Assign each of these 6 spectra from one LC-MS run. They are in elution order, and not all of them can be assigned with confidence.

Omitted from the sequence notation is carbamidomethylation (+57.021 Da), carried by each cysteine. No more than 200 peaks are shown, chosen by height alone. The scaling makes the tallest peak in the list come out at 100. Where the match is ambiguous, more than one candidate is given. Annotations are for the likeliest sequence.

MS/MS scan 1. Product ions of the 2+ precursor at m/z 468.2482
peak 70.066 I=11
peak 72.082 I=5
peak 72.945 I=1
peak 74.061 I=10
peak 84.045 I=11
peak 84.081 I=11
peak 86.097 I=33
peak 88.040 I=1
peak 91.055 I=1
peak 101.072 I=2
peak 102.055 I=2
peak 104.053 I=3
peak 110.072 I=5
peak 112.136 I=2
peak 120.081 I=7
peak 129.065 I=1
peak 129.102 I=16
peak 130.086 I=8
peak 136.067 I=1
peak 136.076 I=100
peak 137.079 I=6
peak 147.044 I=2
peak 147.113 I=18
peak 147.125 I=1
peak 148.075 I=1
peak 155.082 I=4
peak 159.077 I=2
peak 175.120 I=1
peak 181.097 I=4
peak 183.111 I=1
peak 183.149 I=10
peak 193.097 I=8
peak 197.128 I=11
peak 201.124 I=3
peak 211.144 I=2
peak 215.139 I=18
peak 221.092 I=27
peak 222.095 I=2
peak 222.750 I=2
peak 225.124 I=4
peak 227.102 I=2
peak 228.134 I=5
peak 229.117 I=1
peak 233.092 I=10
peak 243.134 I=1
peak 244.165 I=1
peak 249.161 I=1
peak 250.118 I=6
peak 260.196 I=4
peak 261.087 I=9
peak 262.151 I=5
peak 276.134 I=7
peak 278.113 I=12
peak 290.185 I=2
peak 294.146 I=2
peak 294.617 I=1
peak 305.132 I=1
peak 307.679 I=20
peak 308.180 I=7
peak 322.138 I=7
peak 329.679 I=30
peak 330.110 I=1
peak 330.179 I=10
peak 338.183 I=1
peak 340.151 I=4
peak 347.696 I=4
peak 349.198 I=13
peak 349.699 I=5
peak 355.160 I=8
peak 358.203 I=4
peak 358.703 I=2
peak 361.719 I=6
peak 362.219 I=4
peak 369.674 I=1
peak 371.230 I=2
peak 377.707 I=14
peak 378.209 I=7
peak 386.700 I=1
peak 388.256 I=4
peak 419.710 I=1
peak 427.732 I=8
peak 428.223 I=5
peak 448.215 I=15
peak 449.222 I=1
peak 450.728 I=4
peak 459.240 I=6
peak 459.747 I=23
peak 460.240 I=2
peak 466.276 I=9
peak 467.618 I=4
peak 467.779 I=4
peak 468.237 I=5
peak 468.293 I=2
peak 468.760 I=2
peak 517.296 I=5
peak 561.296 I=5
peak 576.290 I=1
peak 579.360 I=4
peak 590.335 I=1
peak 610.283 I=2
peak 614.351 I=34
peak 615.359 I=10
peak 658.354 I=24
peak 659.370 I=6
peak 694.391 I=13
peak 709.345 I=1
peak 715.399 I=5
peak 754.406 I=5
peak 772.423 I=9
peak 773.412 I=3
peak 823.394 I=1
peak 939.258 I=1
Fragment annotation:
y1 +K: 147.113
y2 +L: 260.196
y3 +Q: 388.256
y4 +E: 517.296
y5 +P: 614.351
y5 2+: 307.679
y6 +T: 715.399
y6 2+: 358.203
y7 +G: 772.423
b2 +YG: 221.092
b3 +T: 322.138
y1-H2O: 129.102
y1-NH3: 130.086
y3-NH3: 371.230
y6-H2O 2+: 349.198
y7-H2O: 754.406
y7-H2O 2+: 377.707
a2: 193.097
a3: 294.146
precursor-H2O 2+: 459.240
internal-GT: 159.077
internal-PE: 227.102
internal-PEQ: 355.160
immonium P: 70.066
immonium T: 74.061
immonium E-H2O: 84.045
immonium K-NH3: 84.081
immonium L/I: 86.097
immonium Q: 101.072
immonium E: 102.055
immonium Y: 136.076
immonium Y 13C: 137.079
b2 13C: 222.095
y5 2+ 13C: 308.180
y6-H2O 2+ 13C: 349.699
y6 2+ 13C: 358.703
y7-H2O 2+ 13C: 378.209
y5 13C: 615.359
Candidate peptides: {"YGTPEQLK": 0.90}
PTMs: none | Error: +6.2 ppm | Intensity explained: 55%

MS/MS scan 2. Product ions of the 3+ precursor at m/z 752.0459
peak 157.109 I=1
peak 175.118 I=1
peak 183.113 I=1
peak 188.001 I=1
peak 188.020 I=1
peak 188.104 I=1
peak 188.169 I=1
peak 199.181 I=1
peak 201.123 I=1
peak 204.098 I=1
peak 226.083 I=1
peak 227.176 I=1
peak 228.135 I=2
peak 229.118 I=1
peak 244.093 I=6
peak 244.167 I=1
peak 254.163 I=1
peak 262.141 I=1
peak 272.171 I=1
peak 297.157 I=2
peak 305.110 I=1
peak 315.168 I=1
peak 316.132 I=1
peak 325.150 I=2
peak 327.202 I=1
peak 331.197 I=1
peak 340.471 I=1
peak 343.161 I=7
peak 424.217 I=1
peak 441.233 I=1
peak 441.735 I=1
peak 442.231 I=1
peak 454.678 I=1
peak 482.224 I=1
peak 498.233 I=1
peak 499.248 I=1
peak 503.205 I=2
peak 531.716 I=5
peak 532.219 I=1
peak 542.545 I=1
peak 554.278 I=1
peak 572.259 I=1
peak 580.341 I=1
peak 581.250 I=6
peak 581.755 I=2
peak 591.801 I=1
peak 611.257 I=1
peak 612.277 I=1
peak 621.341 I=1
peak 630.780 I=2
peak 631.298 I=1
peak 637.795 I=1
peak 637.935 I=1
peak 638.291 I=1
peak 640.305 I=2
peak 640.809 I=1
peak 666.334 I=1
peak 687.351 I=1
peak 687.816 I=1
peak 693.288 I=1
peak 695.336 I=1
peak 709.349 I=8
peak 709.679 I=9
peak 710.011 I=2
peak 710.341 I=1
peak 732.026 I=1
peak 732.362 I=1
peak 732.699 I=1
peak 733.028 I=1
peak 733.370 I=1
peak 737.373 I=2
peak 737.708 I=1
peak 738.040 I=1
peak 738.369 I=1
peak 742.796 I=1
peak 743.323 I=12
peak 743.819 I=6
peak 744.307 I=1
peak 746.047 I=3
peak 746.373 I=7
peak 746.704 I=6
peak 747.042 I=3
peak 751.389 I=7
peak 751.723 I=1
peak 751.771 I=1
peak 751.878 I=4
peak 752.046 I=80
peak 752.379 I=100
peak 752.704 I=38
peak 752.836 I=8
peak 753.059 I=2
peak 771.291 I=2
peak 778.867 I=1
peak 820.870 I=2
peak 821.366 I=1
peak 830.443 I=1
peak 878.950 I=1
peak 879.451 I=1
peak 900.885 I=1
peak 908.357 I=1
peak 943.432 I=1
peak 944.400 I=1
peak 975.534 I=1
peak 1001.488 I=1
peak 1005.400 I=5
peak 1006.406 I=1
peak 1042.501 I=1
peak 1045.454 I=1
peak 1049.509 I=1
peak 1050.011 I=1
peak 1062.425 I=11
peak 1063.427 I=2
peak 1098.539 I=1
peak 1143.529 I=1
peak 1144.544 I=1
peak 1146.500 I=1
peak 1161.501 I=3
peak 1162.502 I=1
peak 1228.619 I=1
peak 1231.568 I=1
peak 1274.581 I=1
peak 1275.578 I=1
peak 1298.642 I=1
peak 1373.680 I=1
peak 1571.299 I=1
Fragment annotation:
y8: 975.534
y12: 1373.680
y12 2+: 687.351
y15 2+ +NLR: 878.950
y18 2+ +PED: 1049.509
b2 +RP: 254.163
b4 +ED: 498.233
b5 +N: 612.277
b7 2+ +LR: 441.233
b9 2+ +PE: 554.278
b11 2+ +GD: 640.305
y3-H2O: 327.202
b11-H2O 2+: 631.298
precursor-H2O 3+: 746.047
precursor-NH3 3+: 746.373
precursor 3+: 752.046
b7 2+ 13C: 441.735
b11 2+ 13C: 640.809
precursor-NH3 3+ 13C: 746.704
precursor-NH3 3+ 13C2: 747.042
precursor 3+ 13C: 752.379
y15 2+ 13C: 879.451
y18 2+ 13C: 1050.011
Candidate peptides: {"RPEDNLRPEGDFERPTPTK": 0.50}

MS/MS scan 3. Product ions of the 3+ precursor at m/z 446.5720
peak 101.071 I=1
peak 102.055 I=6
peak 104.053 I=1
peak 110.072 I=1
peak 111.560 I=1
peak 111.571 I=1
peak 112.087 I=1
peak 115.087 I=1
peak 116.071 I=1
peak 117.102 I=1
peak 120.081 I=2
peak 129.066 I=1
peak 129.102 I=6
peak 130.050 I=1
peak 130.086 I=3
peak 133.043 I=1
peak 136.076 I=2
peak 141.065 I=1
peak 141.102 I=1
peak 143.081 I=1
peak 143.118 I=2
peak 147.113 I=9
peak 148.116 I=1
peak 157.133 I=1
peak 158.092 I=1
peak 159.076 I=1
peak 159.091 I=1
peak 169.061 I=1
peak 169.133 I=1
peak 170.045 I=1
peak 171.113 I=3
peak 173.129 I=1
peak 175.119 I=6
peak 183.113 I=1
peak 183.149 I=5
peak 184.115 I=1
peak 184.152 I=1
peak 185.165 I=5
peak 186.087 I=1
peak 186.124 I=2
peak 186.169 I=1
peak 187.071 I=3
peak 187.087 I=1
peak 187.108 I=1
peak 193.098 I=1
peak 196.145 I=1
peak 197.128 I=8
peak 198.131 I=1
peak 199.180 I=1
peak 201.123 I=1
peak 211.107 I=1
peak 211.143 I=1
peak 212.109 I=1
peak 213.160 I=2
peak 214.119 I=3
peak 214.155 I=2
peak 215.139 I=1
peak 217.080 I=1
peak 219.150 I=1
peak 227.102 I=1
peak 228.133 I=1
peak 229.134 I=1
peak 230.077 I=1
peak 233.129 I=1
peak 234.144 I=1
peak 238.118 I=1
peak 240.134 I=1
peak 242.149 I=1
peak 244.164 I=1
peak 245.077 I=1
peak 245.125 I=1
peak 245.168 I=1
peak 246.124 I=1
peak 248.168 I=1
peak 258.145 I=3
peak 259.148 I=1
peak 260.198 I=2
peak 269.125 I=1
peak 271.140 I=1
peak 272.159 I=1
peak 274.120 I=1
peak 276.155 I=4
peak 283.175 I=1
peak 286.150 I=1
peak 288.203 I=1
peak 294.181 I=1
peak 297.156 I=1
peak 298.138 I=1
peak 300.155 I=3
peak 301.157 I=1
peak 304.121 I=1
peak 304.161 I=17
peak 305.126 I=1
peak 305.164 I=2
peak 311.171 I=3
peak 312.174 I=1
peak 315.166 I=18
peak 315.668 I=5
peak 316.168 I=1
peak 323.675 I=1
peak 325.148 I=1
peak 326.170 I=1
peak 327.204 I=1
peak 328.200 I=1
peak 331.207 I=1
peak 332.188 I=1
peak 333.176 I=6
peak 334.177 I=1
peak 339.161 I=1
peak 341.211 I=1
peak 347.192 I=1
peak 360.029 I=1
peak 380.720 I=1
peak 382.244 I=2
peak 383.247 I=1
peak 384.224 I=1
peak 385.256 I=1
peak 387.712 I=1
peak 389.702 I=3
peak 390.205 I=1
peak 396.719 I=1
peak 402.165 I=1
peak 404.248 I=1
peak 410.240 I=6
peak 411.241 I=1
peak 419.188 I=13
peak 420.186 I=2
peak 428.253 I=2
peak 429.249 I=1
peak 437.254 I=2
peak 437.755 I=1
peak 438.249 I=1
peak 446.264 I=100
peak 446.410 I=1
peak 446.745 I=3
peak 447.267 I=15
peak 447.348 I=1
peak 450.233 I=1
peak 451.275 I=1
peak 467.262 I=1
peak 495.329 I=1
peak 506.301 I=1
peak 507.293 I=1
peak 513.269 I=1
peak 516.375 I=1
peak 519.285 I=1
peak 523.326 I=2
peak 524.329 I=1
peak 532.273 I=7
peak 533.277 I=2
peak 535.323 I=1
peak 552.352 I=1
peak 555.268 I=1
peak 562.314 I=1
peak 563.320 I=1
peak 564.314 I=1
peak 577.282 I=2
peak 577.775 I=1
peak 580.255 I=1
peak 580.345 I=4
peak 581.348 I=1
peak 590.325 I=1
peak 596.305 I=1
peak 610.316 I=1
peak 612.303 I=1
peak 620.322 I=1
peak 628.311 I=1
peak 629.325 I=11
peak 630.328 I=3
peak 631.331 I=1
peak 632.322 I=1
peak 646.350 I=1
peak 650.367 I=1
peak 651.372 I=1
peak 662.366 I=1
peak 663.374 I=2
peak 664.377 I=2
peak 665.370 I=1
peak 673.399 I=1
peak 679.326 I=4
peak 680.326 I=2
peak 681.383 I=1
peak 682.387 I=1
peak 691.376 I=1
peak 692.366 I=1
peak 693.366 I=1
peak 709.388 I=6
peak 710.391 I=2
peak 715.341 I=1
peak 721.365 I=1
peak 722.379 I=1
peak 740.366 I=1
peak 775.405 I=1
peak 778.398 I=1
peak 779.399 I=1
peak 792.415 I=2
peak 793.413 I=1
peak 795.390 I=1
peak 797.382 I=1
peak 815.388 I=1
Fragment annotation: -
Candidate peptides: no confident match

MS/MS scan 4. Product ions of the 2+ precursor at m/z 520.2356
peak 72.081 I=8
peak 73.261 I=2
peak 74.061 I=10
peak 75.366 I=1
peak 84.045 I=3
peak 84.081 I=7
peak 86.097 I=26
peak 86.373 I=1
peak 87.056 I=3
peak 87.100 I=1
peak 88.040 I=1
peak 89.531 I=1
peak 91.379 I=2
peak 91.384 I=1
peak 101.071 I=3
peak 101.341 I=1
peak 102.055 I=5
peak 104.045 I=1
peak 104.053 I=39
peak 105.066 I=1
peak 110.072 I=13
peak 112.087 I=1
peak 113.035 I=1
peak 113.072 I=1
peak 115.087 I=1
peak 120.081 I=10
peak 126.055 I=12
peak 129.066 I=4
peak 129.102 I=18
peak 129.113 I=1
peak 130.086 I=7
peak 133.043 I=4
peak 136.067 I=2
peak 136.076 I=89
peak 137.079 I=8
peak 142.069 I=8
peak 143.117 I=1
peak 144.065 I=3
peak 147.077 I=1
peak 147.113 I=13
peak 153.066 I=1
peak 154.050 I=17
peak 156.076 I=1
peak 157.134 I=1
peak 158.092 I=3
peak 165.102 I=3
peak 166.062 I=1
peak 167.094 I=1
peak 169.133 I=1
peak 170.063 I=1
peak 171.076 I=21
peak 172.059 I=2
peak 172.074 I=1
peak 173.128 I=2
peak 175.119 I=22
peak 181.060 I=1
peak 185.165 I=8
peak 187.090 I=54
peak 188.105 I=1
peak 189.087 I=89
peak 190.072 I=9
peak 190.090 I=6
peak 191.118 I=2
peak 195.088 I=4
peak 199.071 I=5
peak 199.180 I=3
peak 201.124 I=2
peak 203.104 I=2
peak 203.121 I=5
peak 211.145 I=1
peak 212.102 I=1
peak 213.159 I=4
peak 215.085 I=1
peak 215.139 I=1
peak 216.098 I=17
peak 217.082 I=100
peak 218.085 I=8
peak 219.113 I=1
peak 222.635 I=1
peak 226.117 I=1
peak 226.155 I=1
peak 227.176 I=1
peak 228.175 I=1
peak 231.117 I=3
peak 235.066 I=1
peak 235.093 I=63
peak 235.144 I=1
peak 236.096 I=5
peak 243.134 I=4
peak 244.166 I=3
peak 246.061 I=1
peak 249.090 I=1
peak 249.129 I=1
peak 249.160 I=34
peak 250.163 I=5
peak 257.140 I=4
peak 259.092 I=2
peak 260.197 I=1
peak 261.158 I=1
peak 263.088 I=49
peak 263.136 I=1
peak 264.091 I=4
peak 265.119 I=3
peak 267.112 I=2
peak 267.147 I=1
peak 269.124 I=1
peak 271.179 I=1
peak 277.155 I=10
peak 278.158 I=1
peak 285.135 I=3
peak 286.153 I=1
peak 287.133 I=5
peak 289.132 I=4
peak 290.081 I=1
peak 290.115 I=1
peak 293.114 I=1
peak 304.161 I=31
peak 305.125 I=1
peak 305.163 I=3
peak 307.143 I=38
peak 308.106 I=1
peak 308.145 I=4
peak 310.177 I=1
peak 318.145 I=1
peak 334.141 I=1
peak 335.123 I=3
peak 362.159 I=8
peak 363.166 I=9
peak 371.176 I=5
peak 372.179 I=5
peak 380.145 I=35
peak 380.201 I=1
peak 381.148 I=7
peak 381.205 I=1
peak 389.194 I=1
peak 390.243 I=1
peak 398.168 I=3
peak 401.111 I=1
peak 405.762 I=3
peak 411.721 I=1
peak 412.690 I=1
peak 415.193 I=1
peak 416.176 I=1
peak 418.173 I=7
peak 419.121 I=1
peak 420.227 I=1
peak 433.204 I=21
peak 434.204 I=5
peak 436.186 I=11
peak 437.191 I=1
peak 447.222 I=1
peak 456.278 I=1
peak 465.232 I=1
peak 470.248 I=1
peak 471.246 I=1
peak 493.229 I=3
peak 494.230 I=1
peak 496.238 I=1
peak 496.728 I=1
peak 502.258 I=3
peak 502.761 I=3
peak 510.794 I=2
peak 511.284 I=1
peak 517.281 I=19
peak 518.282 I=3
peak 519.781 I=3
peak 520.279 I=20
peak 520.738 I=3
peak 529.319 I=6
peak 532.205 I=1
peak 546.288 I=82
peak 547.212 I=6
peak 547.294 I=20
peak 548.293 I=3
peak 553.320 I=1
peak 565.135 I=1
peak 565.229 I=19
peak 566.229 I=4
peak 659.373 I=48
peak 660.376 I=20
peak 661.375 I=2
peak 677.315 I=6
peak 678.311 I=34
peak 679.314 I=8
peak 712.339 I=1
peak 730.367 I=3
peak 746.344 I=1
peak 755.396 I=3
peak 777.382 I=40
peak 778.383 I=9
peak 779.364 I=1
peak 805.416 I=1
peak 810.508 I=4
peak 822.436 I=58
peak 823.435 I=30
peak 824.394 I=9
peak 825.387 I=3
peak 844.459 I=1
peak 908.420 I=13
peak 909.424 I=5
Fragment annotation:
y1 +K: 147.113
y2 +C: 307.143
y3 +E: 436.186
y4 +E: 565.229
y5 +I: 678.311
y6 +V: 777.382
y6 2+: 389.194
y7 +M: 908.420
b2 +MM: 263.088
b3 +V: 362.159
y1-H2O: 129.102
y1-NH3: 130.086
y2-H2O: 289.132
y2-NH3: 290.115
y3-H2O: 418.173
y4-H2O: 547.212
a2: 235.093
internal-IEE: 372.179
internal-EEC-H2O: 401.111
internal-EEC: 419.121
internal-VIEE: 471.246
internal-IEEC: 532.205
immonium V: 72.081
immonium E-H2O: 84.045
immonium K-NH3: 84.081
immonium L/I: 86.097
immonium E: 102.055
immonium M: 104.053
immonium C(cam): 133.043
immonium L/I 13C: 87.100
a2 13C: 236.096
b2 13C: 264.091
y2 13C: 308.145
y3 13C: 437.191
y4 13C: 566.229
y5 13C: 679.314
y6 13C: 778.383
y7 13C: 909.424
Candidate peptides: {"MMVIEECK": 0.99}
PTMs: only the fixed ones | Error: +1.8 ppm | Intensity explained: 28%
Probably co-isolated: SEYIIEER (2+), giving y1 175.119, b2 217.082, y2 304.161, b3 380.145, y3 433.204, b4 493.229, y4 546.288, y5 659.373, y6 822.436

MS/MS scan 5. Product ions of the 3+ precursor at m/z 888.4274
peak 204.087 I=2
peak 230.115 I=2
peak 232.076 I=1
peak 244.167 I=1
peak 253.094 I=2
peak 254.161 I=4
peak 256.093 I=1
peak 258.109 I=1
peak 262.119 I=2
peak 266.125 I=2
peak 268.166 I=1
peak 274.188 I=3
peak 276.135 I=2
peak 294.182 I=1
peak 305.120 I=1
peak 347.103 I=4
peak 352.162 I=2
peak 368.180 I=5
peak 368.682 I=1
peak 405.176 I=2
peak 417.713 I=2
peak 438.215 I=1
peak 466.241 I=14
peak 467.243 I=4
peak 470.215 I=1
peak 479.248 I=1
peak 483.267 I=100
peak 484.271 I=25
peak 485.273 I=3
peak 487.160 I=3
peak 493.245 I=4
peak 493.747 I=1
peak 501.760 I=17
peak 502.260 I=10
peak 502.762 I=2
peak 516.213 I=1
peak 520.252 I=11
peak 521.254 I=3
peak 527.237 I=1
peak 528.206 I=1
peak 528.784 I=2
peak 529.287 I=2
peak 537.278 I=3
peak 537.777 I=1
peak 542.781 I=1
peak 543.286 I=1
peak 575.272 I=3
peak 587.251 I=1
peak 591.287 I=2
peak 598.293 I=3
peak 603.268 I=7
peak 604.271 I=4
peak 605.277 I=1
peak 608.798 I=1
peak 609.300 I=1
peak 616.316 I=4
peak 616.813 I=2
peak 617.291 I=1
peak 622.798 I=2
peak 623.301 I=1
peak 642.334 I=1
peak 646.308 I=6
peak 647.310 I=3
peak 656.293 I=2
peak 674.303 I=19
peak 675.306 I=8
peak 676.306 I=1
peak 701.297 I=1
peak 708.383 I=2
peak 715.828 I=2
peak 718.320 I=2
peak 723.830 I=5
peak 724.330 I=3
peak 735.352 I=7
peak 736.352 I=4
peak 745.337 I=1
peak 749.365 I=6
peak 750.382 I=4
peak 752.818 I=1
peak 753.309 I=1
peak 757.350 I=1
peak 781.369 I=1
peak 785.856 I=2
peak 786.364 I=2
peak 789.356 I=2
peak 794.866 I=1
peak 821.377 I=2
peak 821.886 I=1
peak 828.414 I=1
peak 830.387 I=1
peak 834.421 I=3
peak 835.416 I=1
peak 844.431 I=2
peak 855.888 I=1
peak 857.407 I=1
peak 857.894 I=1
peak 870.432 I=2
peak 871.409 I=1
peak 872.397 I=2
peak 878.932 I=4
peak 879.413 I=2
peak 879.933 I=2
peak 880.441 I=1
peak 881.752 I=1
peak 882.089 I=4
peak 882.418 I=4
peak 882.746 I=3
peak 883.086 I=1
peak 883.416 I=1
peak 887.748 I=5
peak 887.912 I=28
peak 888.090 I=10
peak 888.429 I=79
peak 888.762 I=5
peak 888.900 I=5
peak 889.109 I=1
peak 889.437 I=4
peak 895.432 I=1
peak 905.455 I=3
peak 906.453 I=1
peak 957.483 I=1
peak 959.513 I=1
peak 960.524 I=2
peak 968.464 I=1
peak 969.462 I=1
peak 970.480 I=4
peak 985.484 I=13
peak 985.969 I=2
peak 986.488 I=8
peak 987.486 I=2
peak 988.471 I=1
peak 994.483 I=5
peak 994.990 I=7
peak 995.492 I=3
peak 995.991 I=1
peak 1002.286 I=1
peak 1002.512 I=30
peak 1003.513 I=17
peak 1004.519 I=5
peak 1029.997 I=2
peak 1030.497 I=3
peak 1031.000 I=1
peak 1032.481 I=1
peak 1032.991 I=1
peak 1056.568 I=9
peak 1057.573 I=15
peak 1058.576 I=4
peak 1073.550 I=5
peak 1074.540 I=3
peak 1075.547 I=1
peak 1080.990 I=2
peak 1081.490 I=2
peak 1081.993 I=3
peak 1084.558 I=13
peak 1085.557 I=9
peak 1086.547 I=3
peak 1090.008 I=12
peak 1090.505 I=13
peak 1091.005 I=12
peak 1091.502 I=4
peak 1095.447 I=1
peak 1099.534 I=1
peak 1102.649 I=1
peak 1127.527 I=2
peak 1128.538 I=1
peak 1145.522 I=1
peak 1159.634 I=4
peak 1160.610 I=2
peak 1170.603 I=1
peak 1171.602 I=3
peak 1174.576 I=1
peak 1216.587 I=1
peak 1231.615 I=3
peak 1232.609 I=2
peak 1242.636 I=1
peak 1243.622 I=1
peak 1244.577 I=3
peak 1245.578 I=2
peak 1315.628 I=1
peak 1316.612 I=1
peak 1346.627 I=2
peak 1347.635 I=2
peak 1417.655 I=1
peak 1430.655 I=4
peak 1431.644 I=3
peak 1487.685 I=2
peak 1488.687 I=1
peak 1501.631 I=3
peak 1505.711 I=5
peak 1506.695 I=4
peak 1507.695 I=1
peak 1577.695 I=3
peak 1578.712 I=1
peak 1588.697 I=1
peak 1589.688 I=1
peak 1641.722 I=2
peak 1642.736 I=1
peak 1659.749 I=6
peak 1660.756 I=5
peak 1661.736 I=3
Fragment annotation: -
Candidate peptides: unknown

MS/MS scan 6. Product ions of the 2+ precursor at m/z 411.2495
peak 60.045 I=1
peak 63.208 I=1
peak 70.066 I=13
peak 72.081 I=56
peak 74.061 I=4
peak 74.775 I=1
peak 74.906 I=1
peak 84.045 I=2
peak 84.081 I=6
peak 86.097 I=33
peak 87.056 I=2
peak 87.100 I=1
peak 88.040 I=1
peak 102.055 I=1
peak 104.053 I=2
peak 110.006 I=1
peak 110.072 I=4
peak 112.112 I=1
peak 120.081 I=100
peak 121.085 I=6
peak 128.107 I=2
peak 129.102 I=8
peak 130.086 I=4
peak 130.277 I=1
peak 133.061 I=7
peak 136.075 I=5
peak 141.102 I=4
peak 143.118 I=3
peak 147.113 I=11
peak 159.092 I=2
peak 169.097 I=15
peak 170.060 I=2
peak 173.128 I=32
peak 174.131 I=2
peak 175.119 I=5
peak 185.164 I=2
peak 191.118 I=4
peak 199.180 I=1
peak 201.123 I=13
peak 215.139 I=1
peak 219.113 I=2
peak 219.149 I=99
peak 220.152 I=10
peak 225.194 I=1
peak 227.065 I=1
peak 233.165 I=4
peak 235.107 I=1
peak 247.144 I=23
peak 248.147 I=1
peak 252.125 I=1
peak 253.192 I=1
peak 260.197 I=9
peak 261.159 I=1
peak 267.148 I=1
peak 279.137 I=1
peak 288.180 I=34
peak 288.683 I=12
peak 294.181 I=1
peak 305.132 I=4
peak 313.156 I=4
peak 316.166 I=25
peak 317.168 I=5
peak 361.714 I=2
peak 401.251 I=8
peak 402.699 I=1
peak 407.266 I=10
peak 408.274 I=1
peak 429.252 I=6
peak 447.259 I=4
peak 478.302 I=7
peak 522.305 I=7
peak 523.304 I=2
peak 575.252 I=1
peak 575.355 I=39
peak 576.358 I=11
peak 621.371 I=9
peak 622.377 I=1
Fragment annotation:
y1 +K: 147.113
y2 +L: 260.197
y3 +F: 407.266
y4 +A: 478.302
y5 +P: 575.355
y5 2+: 288.180
y6 2+ +F: 361.714
b2 +VF: 247.144
y1-H2O: 129.102
y1-NH3: 130.086
a2: 219.149
internal-PA-CO: 141.102
internal-PA: 169.097
internal-AF-CO: 191.118
internal-AF: 219.113
internal-FL-CO: 233.165
internal-FL: 261.159
internal-FPA: 316.166
internal-PAFL: 429.252
immonium P: 70.066
immonium V: 72.081
immonium K-NH3: 84.081
immonium L/I: 86.097
immonium F: 120.081
immonium L/I 13C: 87.100
immonium F 13C: 121.085
a2 13C: 220.152
b2 13C: 248.147
y5 2+ 13C: 288.683
internal-FPA 13C: 317.168
y5 13C: 576.358
Candidate peptides: {"VFPAFLK": 0.95}
PTMs: none | Error: -0.3 ppm | Intensity explained: 79%

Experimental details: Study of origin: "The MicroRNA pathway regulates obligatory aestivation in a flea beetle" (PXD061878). Taxon: Psylliodes chrysocephalus. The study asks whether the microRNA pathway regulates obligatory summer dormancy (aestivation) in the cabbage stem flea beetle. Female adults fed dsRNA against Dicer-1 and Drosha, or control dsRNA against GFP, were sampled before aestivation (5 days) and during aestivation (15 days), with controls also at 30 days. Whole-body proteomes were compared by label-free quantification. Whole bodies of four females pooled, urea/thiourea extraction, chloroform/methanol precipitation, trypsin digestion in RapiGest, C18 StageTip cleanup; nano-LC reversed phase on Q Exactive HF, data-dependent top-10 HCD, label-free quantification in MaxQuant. Recorded for this sample: material: whole body, adult females (pool of 4). enzyme=trypsin. Tandem mass spectra were obtained by HCD.